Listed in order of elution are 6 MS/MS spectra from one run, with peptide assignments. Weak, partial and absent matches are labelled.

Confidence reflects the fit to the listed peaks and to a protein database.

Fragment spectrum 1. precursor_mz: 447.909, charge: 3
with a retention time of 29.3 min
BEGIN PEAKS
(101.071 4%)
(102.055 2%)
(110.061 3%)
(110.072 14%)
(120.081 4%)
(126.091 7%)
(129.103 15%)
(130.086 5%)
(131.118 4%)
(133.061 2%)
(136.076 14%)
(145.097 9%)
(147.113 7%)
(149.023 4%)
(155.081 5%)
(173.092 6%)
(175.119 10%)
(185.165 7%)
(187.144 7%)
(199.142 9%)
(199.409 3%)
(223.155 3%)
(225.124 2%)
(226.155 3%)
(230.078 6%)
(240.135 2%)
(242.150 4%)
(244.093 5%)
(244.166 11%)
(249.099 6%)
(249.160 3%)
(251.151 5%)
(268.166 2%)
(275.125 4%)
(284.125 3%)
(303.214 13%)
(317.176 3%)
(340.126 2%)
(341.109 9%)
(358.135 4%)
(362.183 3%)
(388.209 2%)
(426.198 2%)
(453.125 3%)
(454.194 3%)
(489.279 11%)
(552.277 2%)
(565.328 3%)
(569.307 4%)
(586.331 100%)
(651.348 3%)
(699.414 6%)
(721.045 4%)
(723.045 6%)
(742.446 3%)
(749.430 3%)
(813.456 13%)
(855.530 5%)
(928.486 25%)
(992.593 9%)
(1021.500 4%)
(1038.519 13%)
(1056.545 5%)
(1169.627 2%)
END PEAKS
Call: ATLQN(+0.98)NLPGEKR
Assignment confidence: probable, 95%
Calculated mass: 1340.7048 Da
Ion assignments: {"Imm-Q": 101.071, "Imm-E": 102.055, "a2": 145.097, "b2-H2O": 155.081, "b2": 173.092, "y1": 175.119, "int(N(+0.98)N)": 230.078, "int(LQ)": 242.150, "int(QN(+0.98))": 244.093, "b3-H2O": 268.166, "int(PGE)": 284.125, "y2": 303.214, "int(QN(+0.98)N)": 358.135, "y4": 489.279, "y5-NH3": 569.307, "y5": 586.331, "y6": 699.414, "y7": 813.456, "y8": 928.486, "b10-H2O": 1021.500, "y9": 1056.545, "y10": 1169.627}

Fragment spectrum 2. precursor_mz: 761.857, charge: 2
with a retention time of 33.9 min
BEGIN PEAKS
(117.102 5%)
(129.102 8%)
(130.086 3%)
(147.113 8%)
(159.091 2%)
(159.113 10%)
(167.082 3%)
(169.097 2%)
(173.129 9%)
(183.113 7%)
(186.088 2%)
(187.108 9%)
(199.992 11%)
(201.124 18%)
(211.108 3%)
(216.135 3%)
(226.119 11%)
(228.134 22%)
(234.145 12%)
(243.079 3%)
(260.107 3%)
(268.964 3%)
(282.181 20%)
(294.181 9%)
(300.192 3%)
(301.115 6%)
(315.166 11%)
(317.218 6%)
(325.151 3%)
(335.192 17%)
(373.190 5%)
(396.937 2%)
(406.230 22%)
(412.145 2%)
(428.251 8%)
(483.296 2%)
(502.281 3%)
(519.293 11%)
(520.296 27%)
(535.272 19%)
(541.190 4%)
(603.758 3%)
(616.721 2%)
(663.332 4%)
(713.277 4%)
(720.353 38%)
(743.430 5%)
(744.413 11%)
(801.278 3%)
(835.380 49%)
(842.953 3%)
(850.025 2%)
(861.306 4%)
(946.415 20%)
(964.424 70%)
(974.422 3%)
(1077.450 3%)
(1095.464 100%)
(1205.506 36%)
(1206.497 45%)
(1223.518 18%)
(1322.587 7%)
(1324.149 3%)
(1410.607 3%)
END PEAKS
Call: LSVQMEN(+0.98)GQEATSK
Assignment confidence: confident, 99%
Calculated mass: 1521.6981 Da
Ion assignments: {"y1-H2O": 129.102, "y1-NH3": 130.086, "y1": 147.113, "int(SV-CO)": 159.113, "int(SV-H2O)": 169.097, "a2": 173.129, "b2-H2O": 183.113, "int(GQ)": 186.088, "int(SV)": 187.108, "b2": 201.124, "y2-H2O": 216.135, "int(VQ)": 228.134, "y2": 234.145, "int(QM)": 260.107, "b3-H2O": 282.181, "b3": 300.192, "int(N(+0.98)GQ)": 301.115, "int(SVQ)": 315.166, "y3": 335.192, "y4": 406.230, "b4": 428.251, "y5": 535.272, "y6": 663.332, "y7": 720.353, "y8": 835.380, "y9-H2O": 946.415, "y9": 964.424, "y10-H2O": 1077.450, "y10": 1095.464, "y11-H2O": 1205.506, "y11-NH3": 1206.497, "y11": 1223.518, "y12": 1322.587}

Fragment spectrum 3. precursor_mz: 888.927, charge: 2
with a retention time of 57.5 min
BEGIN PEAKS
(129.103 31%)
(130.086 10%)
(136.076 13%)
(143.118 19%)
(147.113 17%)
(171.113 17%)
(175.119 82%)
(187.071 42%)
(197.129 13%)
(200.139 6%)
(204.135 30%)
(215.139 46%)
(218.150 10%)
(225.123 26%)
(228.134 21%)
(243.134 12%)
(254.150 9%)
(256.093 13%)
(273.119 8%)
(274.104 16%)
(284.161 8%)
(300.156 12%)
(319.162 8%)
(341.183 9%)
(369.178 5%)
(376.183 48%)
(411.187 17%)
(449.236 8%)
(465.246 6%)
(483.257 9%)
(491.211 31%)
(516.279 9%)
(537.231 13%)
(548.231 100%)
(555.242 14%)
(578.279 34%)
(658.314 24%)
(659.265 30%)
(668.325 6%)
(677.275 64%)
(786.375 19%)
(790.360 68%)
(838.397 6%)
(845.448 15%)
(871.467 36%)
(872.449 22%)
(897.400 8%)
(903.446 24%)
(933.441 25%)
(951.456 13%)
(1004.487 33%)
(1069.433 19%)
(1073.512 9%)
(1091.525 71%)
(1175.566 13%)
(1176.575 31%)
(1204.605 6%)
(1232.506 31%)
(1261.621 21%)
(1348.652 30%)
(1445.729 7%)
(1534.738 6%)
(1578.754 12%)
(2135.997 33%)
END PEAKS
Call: ELGESGLSTIIEGN(+0.98)GDGK
Assignment confidence: confident, 99%
Calculated mass: 1775.8425 Da
Ion assignments: {"y1-H2O": 129.103, "y1-NH3": 130.086, "int(LG-CO)": 143.118, "y1": 147.113, "int(LG)": 171.113, "int(GE)": 187.071, "y2": 204.135, "a2": 215.139, "b2-H2O": 225.123, "b2": 243.134, "int(GES-H2O)": 256.093, "int(GES)": 274.104, "b3": 300.156, "y3": 319.162, "y4": 376.183, "b4-H2O": 411.187, "y5": 491.211, "y6": 548.231, "b6-H2O": 555.242, "y7-H2O": 659.265, "b7-H2O": 668.325, "y7": 677.275, "y8": 790.360, "y9": 903.446, "y10": 1004.487, "y11-H2O": 1073.512, "y11": 1091.525, "y12": 1204.605, "y13": 1261.621, "y14": 1348.652, "y16": 1534.738}

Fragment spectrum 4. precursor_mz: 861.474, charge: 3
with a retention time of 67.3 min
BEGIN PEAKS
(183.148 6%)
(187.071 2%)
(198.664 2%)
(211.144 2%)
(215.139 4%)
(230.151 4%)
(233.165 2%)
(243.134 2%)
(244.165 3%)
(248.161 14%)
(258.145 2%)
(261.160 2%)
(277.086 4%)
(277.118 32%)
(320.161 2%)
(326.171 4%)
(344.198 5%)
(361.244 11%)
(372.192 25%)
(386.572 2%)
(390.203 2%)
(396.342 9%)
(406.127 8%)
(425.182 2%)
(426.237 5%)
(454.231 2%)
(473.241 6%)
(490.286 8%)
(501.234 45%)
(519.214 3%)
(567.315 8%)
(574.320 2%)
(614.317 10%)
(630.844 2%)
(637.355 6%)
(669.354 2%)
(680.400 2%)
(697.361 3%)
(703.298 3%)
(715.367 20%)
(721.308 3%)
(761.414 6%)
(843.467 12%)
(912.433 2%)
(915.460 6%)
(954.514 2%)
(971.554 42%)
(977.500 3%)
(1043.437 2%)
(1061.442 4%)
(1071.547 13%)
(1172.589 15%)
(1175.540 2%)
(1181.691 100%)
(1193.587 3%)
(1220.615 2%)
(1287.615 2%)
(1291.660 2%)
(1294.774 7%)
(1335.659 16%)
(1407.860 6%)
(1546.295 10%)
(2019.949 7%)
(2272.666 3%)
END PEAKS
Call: M(+15.99)EEITTPEGGILIPIPIETEVKR at M+1
Assignment confidence: probable, 90%
Calculated mass: 2580.3721 Da
Ion assignments: {"b2": 277.086, "b3": 406.127, "int(PEGGI)": 454.231, "b4": 519.214, "int(PEGGIL)": 567.315, "b6-H2O": 703.298, "b6": 721.308, "y6": 761.414, "y8": 971.554, "b10-H2O": 1043.437, "b10": 1061.442, "y10": 1181.691, "b12": 1287.615, "y11": 1294.774, "y12": 1407.860}

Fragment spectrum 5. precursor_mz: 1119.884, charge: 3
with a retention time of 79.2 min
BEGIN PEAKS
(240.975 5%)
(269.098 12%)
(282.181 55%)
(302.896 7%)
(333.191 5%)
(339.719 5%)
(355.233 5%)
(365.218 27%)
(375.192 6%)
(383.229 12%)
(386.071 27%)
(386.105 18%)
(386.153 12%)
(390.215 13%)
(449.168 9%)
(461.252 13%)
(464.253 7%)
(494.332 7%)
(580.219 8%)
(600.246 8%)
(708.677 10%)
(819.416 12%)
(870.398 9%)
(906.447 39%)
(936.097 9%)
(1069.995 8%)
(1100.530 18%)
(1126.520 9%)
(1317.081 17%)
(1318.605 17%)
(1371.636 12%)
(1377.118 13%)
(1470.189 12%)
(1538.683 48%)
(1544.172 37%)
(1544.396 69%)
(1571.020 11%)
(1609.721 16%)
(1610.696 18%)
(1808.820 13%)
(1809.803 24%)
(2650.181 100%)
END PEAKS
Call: VLIPAITPDWNSLEAQAGYSMH(+57.02)SGGMLAGWK
Assignment confidence: possible, 40%
Competing matches: other - possible, 60%
Ion assignments: {"int(IPA)": 282.181, "y2": 333.191, "int(PAIT)": 383.229, "y3": 390.215, "y4": 461.252, "b5": 494.332, "y8": 819.416, "y9": 906.447, "y10": 1100.530, "y21(2+)": 1126.520, "y24-NH3(2+)": 1317.081, "y12": 1318.605, "y14": 1538.683, "y15": 1609.721, "y17": 1808.820, "y24": 2650.181}

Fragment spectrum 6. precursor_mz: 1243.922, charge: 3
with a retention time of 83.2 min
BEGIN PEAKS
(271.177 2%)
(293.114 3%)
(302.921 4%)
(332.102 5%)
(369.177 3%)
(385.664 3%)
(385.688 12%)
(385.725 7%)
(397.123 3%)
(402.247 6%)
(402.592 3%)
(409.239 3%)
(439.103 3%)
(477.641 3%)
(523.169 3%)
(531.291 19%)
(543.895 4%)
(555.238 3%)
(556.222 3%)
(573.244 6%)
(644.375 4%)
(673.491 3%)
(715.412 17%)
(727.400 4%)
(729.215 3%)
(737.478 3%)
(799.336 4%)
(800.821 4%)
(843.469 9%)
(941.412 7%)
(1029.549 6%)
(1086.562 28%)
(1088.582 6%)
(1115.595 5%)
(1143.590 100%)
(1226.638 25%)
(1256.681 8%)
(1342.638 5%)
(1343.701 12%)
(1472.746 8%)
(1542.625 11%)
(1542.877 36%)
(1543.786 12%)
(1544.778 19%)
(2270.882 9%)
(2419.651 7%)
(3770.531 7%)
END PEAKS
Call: QIC(+57.02)GNPEAASSAYSLDDYEIAESLGGWQALENLR at M+2
Assignment confidence: probable, 90%
Calculated mass: 3726.7108 Da
Ion assignments: {"y2-NH3": 271.177, "int(YE)": 293.114, "int(C(+57.02)GN)": 332.102, "int(PEAA)": 369.177, "y3": 402.247, "int(DDYE)": 523.169, "y4": 531.291, "b5-H2O": 555.238, "b5-NH3": 556.222, "b5": 573.244, "y5": 644.375, "y6": 715.412, "b7": 799.336, "y7": 843.469, "b9": 941.412, "y8": 1029.549, "y9": 1086.562, "y10": 1143.590, "y11": 1256.681, "y12": 1343.701, "y13": 1472.746, "y14": 1543.786, "y14 iso1": 1544.778}

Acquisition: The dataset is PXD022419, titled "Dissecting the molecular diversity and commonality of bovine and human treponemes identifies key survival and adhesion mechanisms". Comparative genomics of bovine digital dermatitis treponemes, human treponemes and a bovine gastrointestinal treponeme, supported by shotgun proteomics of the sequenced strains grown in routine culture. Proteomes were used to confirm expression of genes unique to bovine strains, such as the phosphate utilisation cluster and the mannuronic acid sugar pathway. Experimental condition: organism: Treponema phagedenis; material: cell pellet. The peptides come from proteins digested with trypsin. The peptides were measured on Q Exactive.